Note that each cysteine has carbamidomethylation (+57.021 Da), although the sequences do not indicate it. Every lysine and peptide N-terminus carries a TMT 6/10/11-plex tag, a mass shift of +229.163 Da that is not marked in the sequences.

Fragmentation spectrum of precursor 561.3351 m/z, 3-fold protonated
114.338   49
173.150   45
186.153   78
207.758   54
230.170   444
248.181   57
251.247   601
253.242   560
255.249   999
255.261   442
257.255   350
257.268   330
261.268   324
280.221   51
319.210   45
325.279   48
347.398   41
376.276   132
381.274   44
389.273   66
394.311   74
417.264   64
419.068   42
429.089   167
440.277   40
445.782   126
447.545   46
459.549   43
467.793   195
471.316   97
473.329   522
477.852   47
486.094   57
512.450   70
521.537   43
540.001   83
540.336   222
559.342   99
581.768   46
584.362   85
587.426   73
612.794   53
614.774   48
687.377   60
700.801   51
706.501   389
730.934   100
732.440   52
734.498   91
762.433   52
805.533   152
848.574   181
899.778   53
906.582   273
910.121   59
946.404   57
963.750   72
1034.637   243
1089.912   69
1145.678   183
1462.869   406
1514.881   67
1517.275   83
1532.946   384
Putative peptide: KFAEM(+15.99)QPK
ID confidence: 0.99
Mods: oxidation on M5
Monoisotopic mass: 1680.9841 Da
Error: -0.4 ppm
Share of listed intensity explained: 23%
Taxon: Cyprinodon variegatus
Residues whose order the peaks leave open: M5-Q6
Peaks accounted for: 230.17 cleaved tag, 376.28 y1, 467.79 b4^2+, 473.33 y2, 540.00 precursor-64^3+, 584.36 y3-17, 587.43 b1, 706.50 a2, 734.50 b2, 805.53 b3, 1145.68 b6-64

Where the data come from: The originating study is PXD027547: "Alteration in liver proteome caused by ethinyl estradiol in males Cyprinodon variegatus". Derived from Cyprinodon variegatus. Sample conditions: run type: fraction series; material: liver; sex: male; TMT mix: 5 ethinyl estradiol 100 ng/L pools and 5 solvent control (DMSO) pools; time: 7 days exposure. Enzyme: trypsin. Instrument | LTQ Orbitrap Elite.